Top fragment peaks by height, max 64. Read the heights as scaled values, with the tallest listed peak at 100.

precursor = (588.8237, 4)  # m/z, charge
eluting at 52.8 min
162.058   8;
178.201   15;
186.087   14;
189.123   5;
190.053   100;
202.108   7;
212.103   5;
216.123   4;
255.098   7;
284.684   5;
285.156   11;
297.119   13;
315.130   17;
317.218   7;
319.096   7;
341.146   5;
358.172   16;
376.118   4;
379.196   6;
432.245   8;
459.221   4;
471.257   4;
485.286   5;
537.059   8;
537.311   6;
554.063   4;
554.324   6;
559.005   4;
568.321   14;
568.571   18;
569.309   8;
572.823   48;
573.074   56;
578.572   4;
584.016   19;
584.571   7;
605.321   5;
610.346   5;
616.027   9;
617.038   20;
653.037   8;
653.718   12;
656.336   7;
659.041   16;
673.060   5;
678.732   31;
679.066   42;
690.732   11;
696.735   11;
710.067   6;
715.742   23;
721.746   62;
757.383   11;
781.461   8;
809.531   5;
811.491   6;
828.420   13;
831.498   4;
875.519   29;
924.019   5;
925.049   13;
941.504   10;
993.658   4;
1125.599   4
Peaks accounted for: {"189.123": "y2 +LG", "317.218": "y3 +K", "432.245": "y4 +D", "569.309": "y5 +H", "285.156": "y5++", "656.336": "y6 +S", "757.383": "y7 +T", "379.196": "y7++", "828.420": "y8 +A", "941.504": "y9 +L", "471.257": "y9++", "811.491": "y15++", "875.519": "y17++ +GA", "584.016": "y17+++", "925.049": "y18++ +V", "617.038": "y18+++", "678.732": "y20+++ +GQ", "721.746": "y21+++ +E", "190.053": "b1 +[Acetyl]-M[Oxidation]", "319.096": "b2 +E", "376.118": "b3 +G", "255.098": "b2-CH4SO", "162.058": "a1", "572.823": "prec-CH4SO++++", "584.571": "prec-NH3++++", "186.087": "internal-GQ", "297.119": "internal-EGQ-H2O", "315.130": "internal-EGQ", "573.074": "prec-CH4SO++++ M+1", "679.066": "y20+++ M+1"}
Candidate: [Acetyl]-M[Oxidation]EGQVGAGKRILILATSHDKLG
Probability: 0.99
Elemental formula: C101H174N30O32S | Calculated monoisotopic mass: 2351.2631 Da | Precursor error: +1.1 ppm | Backbone bonds with an ion: 14 of 21 | Protein match: DJ-1/PfpI domain-containing protein (LOC112288629, A9RPR5) | Taxon: Physcomitrium patens

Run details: The sample originates from Physcomitrium patens. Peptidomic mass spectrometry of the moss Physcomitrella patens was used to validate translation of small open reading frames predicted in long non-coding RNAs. The experiment did not involve protease digestion of the sample. Acquisition: HCD on Q Exactive HF.